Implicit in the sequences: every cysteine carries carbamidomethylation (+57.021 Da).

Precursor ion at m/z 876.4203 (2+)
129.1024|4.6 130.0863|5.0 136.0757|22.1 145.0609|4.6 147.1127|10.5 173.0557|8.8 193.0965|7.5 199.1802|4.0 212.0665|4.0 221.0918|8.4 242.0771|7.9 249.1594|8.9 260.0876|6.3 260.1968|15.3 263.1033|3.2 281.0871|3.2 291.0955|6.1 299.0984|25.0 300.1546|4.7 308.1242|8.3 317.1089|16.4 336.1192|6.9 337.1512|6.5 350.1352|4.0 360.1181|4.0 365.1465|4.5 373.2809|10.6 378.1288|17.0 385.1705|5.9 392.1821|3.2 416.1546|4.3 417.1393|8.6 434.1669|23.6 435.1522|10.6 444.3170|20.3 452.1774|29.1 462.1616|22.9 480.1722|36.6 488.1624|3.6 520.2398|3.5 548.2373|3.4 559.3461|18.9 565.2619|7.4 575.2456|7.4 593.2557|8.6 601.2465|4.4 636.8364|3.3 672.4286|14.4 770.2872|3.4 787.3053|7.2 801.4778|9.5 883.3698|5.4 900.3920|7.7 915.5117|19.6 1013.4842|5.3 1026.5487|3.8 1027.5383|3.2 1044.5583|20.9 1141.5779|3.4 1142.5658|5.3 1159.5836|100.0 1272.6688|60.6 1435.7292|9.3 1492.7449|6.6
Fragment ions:
| m/z | ion |
|---|---|
| 147.1127 | y1 +K |
| 260.1968 | y2 +L |
| 373.2809 | y3 +L |
| 444.3170 | y4 +A |
| 559.3461 | y5 +D |
| 672.4286 | y6 +L |
| 801.4778 | y7 +E |
| 915.5117 | y8 +N |
| 1044.5583 | y9 +E |
| 1159.5836 | y10 +D |
| 1272.6688 | y11 +I |
| 636.8364 | y11 2+ |
| 1435.7292 | y12 +Y |
| 1492.7449 | y13 +G |
| 173.0557 | b2 +DG |
| 260.0876 | b3 +S |
| 317.1089 | b4 +G |
| 480.1722 | b5 +Y |
| 593.2557 | b6 +I |
| 129.1024 | y1-H2O |
| 130.0863 | y1-NH3 |
| 1026.5487 | y9-H2O |
| 1027.5383 | y9-NH3 |
| 1141.5779 | y10-H2O |
| 1142.5658 | y10-NH3 |
| 242.0771 | b3-H2O |
| 299.0984 | b4-H2O |
| 462.1616 | b5-H2O |
| 575.2456 | b6-H2O |
| 145.0609 | a2 |
| 452.1774 | a5 |
| 565.2619 | a6 |
| 193.0965 | GY-CO internal |
| 221.0918 | GY internal |
| 300.1546 | LDA internal |
| 308.1242 | SGY internal |
| 365.1465 | GSGY internal |
| 392.1821 | YID internal |
| 488.1624 | DENE internal |
| 136.0757 | Y immonium |
Call: DGSGYIDENELDALLK
Assignment confidence: 0.99
Next best: none
Modifications: none | Chemical formula: C75H118N18O30 | Monoisotopic mass: 1750.8261 Da | Precursor error: -0.0 ppm | Explained intensity: 79% | Backbone bonds with an ion: 14 of 15 | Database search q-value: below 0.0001 | From protein: Calretinin (Calb2, Q08331) | Order taken from the database: D1-G2

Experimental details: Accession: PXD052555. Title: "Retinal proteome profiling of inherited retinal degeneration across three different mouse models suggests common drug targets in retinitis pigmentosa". The biological material was derived from Mus musculus. Proteins were subjected to digestion with trypsin. Fragmentation was carried out by HCD, with Q Exactive as the instrument.